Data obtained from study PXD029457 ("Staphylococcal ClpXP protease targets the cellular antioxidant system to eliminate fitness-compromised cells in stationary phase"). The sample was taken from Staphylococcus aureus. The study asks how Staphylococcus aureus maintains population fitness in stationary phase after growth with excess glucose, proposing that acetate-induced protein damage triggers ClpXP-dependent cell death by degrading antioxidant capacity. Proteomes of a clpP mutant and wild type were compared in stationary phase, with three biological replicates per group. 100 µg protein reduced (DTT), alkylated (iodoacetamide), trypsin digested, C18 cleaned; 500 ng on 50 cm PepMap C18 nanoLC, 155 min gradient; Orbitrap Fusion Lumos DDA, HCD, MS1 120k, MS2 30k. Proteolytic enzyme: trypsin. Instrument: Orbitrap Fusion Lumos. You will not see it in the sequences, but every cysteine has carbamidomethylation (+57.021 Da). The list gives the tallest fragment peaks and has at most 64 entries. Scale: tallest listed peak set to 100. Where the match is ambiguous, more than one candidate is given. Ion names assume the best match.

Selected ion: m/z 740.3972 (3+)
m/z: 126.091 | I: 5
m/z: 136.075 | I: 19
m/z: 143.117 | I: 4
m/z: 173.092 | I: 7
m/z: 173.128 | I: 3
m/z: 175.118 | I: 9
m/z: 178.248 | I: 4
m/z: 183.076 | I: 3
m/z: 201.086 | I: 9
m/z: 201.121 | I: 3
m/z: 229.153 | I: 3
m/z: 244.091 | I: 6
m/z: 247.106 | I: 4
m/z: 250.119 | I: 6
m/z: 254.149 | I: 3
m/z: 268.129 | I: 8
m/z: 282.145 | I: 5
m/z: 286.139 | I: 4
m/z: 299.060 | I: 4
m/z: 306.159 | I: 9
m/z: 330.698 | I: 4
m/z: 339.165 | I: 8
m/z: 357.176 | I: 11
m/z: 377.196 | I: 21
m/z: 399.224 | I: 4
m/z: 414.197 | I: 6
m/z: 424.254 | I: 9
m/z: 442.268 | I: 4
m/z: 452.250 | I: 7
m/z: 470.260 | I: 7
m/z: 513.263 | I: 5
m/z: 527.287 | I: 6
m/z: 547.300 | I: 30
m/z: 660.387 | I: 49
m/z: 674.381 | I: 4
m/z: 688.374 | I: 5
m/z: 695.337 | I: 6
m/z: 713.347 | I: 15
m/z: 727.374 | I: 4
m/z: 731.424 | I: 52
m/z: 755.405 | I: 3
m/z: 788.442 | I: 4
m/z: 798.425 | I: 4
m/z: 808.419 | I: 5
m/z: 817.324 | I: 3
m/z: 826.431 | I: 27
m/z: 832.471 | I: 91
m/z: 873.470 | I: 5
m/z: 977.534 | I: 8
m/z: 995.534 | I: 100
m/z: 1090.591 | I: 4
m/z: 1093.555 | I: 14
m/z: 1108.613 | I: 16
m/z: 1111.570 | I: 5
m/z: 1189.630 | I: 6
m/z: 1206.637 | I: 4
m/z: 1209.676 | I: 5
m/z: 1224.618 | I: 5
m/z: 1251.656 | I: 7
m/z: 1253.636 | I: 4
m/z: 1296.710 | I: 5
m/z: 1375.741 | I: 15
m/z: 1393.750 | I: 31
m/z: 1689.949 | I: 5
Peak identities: y1 (175.118); y2 (306.159); y3 (377.196); y4 (547.300); y5 (660.387); y5++ (330.698); y6 (731.424); y7 (832.471); y8 (995.534); y9 (1108.613); y10 (1209.676); y11 (1296.710); y12 (1393.750); b2 (201.086); b4 (357.176); b5 (470.260); b7 (713.347); b8 (826.431); b11 (1111.570); y8-H2O (977.534); y12-H2O (1375.741); y12-H2O++ (688.374); b2-H2O (183.076); b3-H2O (282.145); b4-H2O (339.165); b5-H2O (452.250); b7-H2O (695.337); b8-H2O (808.419); b11-H2O (1093.555); b12-H2O (1206.637); a2 (173.092); a5 (442.268); int. QD (244.091); int. PST-H2O (268.129); int. PST (286.139); int. LPST (399.224); int. GIQD (414.197); imm K(ac)-NH3 (126.091); imm Y (136.075); imm K(ac) (143.117)
Hits:
1. EAVGIQDLPSTLYTALK[+42.0106]AMR	90%
Mods: acetylation on K17
Calculated mass: 2218.1668 Da
Mass error: +1.4 ppm
Intensity explained: 85%
Stretches of unproven order: E1-A2, V3-G4, Q6-D7